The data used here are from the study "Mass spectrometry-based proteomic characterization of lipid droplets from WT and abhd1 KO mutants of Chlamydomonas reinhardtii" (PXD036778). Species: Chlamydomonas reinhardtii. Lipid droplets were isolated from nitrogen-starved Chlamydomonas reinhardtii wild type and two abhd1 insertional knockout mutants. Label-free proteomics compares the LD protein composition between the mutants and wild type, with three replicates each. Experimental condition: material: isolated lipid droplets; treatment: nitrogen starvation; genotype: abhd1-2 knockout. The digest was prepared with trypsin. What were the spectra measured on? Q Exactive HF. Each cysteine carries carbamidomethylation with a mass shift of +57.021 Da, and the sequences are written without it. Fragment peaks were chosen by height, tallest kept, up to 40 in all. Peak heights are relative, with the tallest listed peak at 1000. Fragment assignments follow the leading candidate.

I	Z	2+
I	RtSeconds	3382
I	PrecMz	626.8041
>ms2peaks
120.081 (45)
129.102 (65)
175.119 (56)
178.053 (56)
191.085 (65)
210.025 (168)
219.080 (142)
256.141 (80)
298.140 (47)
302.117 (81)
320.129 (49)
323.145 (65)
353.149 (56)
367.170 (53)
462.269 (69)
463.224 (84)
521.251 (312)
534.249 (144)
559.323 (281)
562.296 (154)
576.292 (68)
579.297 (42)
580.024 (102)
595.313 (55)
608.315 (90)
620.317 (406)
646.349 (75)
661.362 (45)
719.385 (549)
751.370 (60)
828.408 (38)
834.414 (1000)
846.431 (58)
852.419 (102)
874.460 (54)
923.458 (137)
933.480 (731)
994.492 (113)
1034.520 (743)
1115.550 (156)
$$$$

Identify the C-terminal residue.
Arginine, R.

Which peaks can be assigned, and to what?
- 175.119: y_1
- 521.251: y_5
- 620.317: y_6
- 719.385: y_7
- 834.414: y_8
- 933.480: y_9
- 1034.520: y_10
- 219.080: b_2
- 320.129: b_3
- 302.117: b_3-H2O
- 191.085: a_2

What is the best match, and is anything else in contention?
M(+15.99)ATVDVVGSAMR [very strong]
Probable second peptide in the scan: ALAAATTAFQER (2+, m/z 625.33): y_6 751.370, y_7 852.419, y_8 923.458, y_9 994.492